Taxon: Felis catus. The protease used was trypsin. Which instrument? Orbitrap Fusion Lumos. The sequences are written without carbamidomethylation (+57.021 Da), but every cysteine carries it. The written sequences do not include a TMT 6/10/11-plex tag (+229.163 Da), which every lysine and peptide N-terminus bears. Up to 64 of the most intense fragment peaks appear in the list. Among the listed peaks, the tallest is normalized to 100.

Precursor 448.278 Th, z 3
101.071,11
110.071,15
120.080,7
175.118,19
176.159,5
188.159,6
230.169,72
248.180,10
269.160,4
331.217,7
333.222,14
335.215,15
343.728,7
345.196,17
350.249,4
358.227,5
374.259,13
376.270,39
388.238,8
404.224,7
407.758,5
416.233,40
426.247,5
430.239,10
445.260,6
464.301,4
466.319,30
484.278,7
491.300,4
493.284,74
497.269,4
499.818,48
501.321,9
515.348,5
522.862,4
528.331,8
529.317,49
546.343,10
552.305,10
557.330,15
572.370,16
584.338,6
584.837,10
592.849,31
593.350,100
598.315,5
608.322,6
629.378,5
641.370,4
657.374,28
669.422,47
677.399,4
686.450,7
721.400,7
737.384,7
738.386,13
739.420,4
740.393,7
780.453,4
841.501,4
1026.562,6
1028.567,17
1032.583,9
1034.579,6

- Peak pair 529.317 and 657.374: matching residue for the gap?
  Gap: 128.057 | Match: glutamine (Q) | Residue mass: 128.059

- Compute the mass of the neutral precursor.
  From (m/z − 1.00728) × 3 we get 1341.812 Da.

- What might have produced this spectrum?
  * DALQPGRK [98%]

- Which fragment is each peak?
  - 101.071: imm(Q)
- 230.169: cleaved tag
- 335.215: y(4)-NH3++
- 343.728: y(4)++
- 345.196: b(1)
- 388.238: a(2)
- 407.758: y(5)++
- 416.233: b(2)
- 464.301: y(6)++
- 484.278: b(7)++
- 491.300: y(7)-NH3++
- 499.818: y(7)++
- 501.321: a(3)
- 515.348: y(2)-NH3
- 529.317: b(3)
- 572.370: y(3)-NH3
- 629.378: a(4)
- 657.374: b(4)
- 669.422: y(4)-NH3
- 686.450: y(4)

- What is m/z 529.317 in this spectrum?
  The ion b(3) accounts for m/z 529.317: the first 3 residues (DAL), charge 1+.